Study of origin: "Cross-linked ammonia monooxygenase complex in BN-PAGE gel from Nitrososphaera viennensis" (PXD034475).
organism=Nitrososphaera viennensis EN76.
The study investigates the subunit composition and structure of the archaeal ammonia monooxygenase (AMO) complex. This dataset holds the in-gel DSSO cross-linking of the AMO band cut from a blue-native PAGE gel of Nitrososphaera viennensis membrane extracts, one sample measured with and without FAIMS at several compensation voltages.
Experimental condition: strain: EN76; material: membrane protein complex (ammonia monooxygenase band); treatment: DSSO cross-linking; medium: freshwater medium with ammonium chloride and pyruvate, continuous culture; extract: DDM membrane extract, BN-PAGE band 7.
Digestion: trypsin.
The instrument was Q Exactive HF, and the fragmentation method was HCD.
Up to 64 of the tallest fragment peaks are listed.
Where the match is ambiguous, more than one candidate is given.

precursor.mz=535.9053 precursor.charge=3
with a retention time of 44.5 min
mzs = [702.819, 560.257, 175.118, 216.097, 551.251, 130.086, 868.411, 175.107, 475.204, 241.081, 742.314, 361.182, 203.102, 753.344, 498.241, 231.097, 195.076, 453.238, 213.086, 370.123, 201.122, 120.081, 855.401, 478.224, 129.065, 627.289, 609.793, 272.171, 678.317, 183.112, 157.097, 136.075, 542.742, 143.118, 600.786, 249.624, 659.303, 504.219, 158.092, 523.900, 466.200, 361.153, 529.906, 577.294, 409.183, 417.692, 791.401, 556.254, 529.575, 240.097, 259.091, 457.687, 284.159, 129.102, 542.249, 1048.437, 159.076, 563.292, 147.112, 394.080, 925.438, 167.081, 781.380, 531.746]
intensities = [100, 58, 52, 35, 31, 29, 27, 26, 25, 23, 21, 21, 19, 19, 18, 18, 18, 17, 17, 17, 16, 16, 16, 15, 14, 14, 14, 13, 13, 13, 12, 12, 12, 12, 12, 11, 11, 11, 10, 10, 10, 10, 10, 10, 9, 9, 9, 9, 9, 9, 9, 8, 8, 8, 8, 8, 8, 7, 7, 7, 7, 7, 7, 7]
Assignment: unassigned